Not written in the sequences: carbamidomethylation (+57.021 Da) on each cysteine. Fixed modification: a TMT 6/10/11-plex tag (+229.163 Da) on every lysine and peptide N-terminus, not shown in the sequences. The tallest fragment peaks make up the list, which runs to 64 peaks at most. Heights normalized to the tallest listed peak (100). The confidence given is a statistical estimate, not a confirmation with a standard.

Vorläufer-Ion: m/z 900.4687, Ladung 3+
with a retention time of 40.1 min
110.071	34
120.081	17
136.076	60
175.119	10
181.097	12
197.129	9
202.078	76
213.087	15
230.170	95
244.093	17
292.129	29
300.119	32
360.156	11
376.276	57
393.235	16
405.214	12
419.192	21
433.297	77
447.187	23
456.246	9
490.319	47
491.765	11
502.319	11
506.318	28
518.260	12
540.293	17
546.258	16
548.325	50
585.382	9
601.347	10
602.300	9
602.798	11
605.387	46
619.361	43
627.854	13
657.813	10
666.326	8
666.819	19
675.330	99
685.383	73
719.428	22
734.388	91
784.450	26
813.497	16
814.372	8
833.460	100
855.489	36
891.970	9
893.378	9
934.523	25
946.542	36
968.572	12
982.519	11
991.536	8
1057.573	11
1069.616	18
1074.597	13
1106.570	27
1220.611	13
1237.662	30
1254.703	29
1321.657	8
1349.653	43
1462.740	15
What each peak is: 230.170 (intact tag), 734.388 (y4), 136.076 (immonium Y), 376.276 (y1), 490.319 (y2), 605.387 (b3), 1349.653 (b10), 619.361 (y3), 946.542 (y6), 1237.662 (y8), 292.129 (YQ internal), 506.318 (b2), 1106.570 (b8), 934.523 (b6), 719.428 (b4), 244.093 (NE internal), 393.235 (b1), 1462.740 (b11), 1074.597 (y7), 1220.611 (b9), 405.214 (IYQ internal), 1057.573 (y7-17), 601.347 (y3-18), 456.246 (QLVD internal), 1321.657 (a10), 991.536 (b7)
Putative IDs:
#1 YLVNNTGDNEIYQLVDENK: 99%
Mods: only the fixed ones
Molecular formula: C113[13C]8H189N27[15N]2O40
Precursor error: -0.5 ppm
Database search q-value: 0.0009
Observed mass: 2698.384 Da

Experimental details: Species sampled: Chryseobacterium sp. P567. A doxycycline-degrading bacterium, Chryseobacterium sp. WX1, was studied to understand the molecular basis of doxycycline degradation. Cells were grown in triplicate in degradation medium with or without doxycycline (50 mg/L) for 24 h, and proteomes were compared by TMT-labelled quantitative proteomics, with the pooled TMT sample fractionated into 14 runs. Digestion: trypsin. Precursors were fragmented using HCD; instrument: Orbitrap Exploris 480.